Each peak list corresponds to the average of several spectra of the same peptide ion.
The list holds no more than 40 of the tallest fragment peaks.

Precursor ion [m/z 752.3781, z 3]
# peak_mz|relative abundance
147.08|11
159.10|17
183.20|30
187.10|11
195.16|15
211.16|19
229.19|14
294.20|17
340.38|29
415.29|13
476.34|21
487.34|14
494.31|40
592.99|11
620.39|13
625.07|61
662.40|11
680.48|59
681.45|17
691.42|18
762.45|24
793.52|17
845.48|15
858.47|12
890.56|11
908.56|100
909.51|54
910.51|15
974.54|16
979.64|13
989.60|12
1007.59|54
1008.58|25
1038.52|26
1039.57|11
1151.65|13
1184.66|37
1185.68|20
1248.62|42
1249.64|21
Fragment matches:
908.56: b8+
625.07: y11++
680.48: b6+
909.51: y8+
1007.59: b9+
1248.62: y11+
494.31: b5+
1038.52: y9+
1008.58: b9+ M+1
762.45: y7+
476.34: b5-H2O+
1249.64: y11+ M+1
691.42: y6+
681.45: b6+ M+1
159.10: W immonium
793.52: b7+
294.20: b3+
195.16: b2+
910.51: y8+ M+1
979.64: a9+
620.39: y5+
1151.65: y10+
989.60: b9-H2O+ or b18-H2O++
890.56: b8-H2O+
1039.57: y9+ M+1
662.40: b6-H2O+
147.08: y1+
Candidate sequences:
1. HGVSIWIDVPLEM[Oxidation]AANDMLK (high)
Mods: oxidation on M13
Calculated monoisotopic mass: 2254.1126 Da

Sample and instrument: The sample derives from Zea mays. Frag. method: HCD. The fragment scans are low resolution (about ±0.5 m/z).